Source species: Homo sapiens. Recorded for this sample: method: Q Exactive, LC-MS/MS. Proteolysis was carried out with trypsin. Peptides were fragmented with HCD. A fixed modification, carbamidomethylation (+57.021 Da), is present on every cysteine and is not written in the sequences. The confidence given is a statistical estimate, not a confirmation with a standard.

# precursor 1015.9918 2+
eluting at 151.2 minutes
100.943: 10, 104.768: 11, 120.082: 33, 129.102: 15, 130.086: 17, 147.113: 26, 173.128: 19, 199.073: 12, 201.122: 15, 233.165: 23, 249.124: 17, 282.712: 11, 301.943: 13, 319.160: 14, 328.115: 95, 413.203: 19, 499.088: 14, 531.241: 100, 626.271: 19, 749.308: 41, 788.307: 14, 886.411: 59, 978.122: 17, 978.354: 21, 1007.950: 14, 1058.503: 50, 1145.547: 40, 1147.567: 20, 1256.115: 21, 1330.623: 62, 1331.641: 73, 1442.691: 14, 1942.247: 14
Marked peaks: 147.113 is y1 +K; 319.160 is y3 +GD; 531.241 is y5 +PD; 749.308 is y7 +SM; 1058.503 is y10 +PIV; 1145.547 is y11 +S; 1330.623 is y13 +GQ; 129.102 is y1-H2O; 130.086 is y1-NH3; 233.165 is a2; 328.115 is PDD internal; 626.271 is PDDIGQ internal; 120.082 is immonium F
Peptide candidates:
* FLPDDIGQSPIVSMPDGDK: probable, 90%
Modified residues: none
Taxon: Homo sapiens
Neutral mass: 2029.969 Da